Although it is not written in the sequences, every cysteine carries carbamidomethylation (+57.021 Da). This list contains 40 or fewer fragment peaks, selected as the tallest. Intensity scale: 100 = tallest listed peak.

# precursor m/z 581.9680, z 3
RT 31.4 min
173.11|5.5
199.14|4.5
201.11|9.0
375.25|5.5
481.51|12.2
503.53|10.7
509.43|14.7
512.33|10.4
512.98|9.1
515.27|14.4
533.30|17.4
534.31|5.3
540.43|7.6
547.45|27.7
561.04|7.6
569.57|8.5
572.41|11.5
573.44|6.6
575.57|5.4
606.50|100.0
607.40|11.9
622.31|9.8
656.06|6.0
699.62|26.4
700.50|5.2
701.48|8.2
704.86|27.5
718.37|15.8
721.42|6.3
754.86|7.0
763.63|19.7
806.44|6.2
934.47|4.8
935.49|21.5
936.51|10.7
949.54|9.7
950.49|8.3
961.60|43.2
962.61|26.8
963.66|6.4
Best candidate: AFQSVGMPPIFIDHGK (prob. 90%)
Mass error: +0.4 ppm; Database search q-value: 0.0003; Order not fixed by the main ion series: A1-F2, G6-M7, P8-K16
Assigned peaks:
b2-H2O	201.11
y14^3	509.43
y9^2	512.33
b5	533.30
b5 iso1	534.31
b6-H2O	572.41
y11^2	606.50
y12^2	656.06
y13^2	699.62
b7	721.42
y14^2	763.63

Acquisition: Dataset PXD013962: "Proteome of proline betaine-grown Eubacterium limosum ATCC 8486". The origin of the sample is Eubacterium limosum. Conditions of this sample: strain: ATCC 8486; material: cells; medium: defined medium with 50 mM proline betaine; treatment: growth substrate proline betaine. Proteolytic enzyme: trypsin. Instrument of acquisition: Orbitrap Fusion. Fragment tolerance: 0.5 m/z.